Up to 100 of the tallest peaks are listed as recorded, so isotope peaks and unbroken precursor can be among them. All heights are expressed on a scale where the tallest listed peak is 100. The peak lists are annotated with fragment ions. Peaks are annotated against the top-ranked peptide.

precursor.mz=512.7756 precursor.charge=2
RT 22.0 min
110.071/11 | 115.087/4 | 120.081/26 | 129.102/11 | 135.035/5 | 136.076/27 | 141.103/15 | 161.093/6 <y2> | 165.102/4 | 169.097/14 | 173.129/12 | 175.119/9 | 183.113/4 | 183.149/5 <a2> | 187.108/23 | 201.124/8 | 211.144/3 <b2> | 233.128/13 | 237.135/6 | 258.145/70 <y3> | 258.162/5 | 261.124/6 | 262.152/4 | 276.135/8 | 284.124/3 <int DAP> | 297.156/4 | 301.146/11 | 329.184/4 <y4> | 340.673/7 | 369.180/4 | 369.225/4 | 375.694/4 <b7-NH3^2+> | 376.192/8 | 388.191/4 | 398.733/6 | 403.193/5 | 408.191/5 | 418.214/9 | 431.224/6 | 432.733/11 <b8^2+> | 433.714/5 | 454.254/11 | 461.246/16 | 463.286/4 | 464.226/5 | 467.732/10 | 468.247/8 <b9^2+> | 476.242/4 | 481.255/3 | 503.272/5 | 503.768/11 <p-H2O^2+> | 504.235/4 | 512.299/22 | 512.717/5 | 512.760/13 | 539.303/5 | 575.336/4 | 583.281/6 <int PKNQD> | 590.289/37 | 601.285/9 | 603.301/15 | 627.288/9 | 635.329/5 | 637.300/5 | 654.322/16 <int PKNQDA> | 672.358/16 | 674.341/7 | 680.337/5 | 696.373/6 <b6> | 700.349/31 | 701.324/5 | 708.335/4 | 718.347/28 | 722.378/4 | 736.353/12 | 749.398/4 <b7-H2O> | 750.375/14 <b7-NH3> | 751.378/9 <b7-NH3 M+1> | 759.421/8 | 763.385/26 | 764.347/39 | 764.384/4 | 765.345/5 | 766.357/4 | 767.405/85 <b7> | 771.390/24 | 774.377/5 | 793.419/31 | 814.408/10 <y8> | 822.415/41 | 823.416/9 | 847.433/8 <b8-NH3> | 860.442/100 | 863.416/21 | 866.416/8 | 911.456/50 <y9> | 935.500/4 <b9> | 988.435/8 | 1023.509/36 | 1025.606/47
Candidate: LPKNQDAPAA (98%)
Modified residues: none
Molecular formula: C44H73N13O15
Error: +1.7 ppm
Species: Homo sapiens
Measured neutral mass: 1023.537 Da
Looks chimeric with: YPGATHHVAA, 2+, precursor 512.25. Ions: b2 261.12, b6 627.29, y6 635.33, y8 763.39, b7 764.35, y9 860.44, b8 863.42

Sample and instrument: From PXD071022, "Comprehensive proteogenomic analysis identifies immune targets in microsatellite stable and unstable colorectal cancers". Sample origin: Homo sapiens. Note that the peptides were measured with no protease digestion. Instrument: Orbitrap Ascend.